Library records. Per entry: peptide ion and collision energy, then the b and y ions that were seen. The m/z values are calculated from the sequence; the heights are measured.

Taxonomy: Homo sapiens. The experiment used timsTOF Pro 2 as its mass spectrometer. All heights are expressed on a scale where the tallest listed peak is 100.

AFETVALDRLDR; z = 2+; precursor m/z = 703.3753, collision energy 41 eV
219.113	71	b2
290.146	47	y2
348.155	50	b3
403.230	74	y3
449.203	61	b4
548.271	43	b5
559.331	56	y4
674.358	56	y5
787.442	66	y6
847.420	56	b8
858.479	49	y7
1187.638	17	y10
1231.632	100	b11

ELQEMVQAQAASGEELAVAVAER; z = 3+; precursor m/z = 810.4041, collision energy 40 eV
371.193	49	b3
375.199	9	y3
474.267	78	y4
500.235	88	b4
545.304	61	y5
631.276	99	b5
644.373	92	y6
651.338	29	y13^2
686.857	8	y14^2
715.410	60	y7
730.344	50	b6
828.494	51	y8
858.403	95	b7
929.440	43	b8
957.536	100	y9
1030.010	50	y20^2
1057.498	61	b9
1086.579	18	y10
1128.535	85	b10
1143.600	55	y11
1199.573	46	b11
1230.632	52	y12
1286.604	48	b12
1301.670	60	y13
1343.626	47	b13
1372.707	17	y14
1472.669	46	b14
1500.765	32	y15

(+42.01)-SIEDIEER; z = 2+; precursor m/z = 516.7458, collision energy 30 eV
304.162	32	y2
433.204	10	y3
487.203	23	b4
546.288	100	y4
600.288	33	b5
729.330	17	b6
790.358	18	y6
858.373	15	b7

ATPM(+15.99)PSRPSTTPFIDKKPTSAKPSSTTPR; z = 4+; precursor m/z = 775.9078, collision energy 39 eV
373.196	60	y7^2
437.243	76	y8^2
561.299	34	y5
615.328	100	y12^2
648.331	36	y6
679.375	65	y13^2
694.337	63	b13^2
743.423	71	y14^2
745.384	51	y7
800.936	51	y15^2
857.478	44	y16^2
873.479	56	y8
1030.063	44	y19^2
1031.548	38	y10
1114.573	61	b21^2
1132.596	41	y11
1143.546	6	b11
1229.648	41	y12

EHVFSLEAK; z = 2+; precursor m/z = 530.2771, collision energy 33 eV
267.109	57	b2
366.177	49	b3
460.277	14	y4
513.246	60	b4
547.309	35	y5
600.278	71	b5
694.377	33	y6
713.362	24	b6
793.445	100	y7
842.404	36	b7
913.441	49	b8
930.504	75	y8

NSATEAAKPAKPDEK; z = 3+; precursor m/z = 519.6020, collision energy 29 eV
391.182	60	y3
488.235	33	y4
574.247	47	b6
642.843	53	y12^2
678.362	50	y13^2
687.367	27	y6
721.878	100	y14^2
784.420	22	y7
912.515	47	y8
983.552	44	y9